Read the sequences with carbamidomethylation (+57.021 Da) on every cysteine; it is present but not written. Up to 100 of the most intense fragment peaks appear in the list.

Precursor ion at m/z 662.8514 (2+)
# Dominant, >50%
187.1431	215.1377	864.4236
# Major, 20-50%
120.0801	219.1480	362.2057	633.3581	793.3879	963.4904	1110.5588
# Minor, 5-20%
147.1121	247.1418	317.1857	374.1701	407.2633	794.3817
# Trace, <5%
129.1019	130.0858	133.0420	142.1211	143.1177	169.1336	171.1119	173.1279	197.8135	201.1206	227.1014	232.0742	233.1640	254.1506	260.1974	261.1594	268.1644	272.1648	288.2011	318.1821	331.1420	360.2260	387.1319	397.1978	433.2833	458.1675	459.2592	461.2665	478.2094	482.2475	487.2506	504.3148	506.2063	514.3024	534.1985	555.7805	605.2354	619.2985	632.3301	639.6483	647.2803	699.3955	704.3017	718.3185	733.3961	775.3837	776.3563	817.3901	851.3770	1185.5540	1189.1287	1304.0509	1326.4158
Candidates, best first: {"TLFVACPEFIK": "very high, 99%"}
Calculated mass: 1323.6897 Da | Error: -1.1 ppm | Intensity explained: 91% | Backbone bonds with an ion: 8 of 10 | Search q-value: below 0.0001 | Precursor neutral mass: 1323.688 Da | Order not shown by the fragments: T1-L2, P7-E8
Assigned peaks:
  120.0801 immonium F
  129.1019 y1-H2O
  130.0858 y1-NH3
  133.0420 immonium C(cam)
  143.1177 int VA-CO
  147.1121 y1
  171.1119 int VA
  187.1431 a2
  215.1377 b2
  219.1480 int FV-CO
  227.1014 int PE
  232.0742 int AC
  233.1640 int LF-CO
  247.1418 int FV
  260.1974 y2
  261.1594 int LF
  317.1857 y5++
  318.1821 int FVA
  331.1420 int VAC
  360.2260 int LFV
  362.2057 b3
  374.1701 int PEF
  387.1319 int CPE
  397.1978 y6++
  407.2633 y3
  458.1675 int ACPE
  478.2094 int FVAC
  482.2475 y8++
  487.2506 int PEFI
  514.3024 b5-H2O
  534.1985 int CPEF
  555.7805 y9++
  633.3581 y5
  775.3837 y6-H2O
  776.3563 y6-NH3
  793.3879 y6
  864.4236 y7
  963.4904 y8
  1110.5588 y9

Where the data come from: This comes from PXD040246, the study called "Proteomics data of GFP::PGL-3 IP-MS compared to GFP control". Sample origin: Caenorhabditis elegans. Sample details: material: embryos; treatment: heat stress (26 °C); extract: GFP-Trap immunoprecipitation. Digestion of the proteins employed trypsin. The spectra come from Orbitrap Exploris 480, and fragmentation was by HCD.